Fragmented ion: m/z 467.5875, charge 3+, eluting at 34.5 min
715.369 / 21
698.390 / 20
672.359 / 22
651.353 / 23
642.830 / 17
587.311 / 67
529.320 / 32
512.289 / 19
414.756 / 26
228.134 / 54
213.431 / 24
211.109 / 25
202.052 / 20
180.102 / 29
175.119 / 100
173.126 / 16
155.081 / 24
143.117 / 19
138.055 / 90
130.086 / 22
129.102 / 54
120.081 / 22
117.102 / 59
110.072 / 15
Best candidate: VQETDLSVPTRR
Probability correct: 90%
Not ruled out: -
Modifications: none; Precursor mass error: -0.9 ppm; Bond coverage: 4 of 11; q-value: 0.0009; Measured neutral mass: 1399.741 Da
Annotation: 175.119 (y1) | 529.320 (y4) | 414.756 (y7²⁺) | 587.311 (y10²⁺) | 228.134 (b2) | 512.289 (y4-NH3) | 698.390 (y6-NH3) | 642.830 (y11-NH3²⁺) | 211.109 (b2-NH3)

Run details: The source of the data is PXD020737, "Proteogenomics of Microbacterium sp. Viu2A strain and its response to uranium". Species of origin: Microbacterium sp. Proteins separated briefly by SDS-PAGE, excised as polyacrylamide bands, trypsin-digested; peptides analysed by nanoLC-MS/MS on a Q Exactive HF with a 180-min gradient. Sample conditions: strain: Viu2A. Digested with trypsin. These spectra were measured on Q Exactive HF.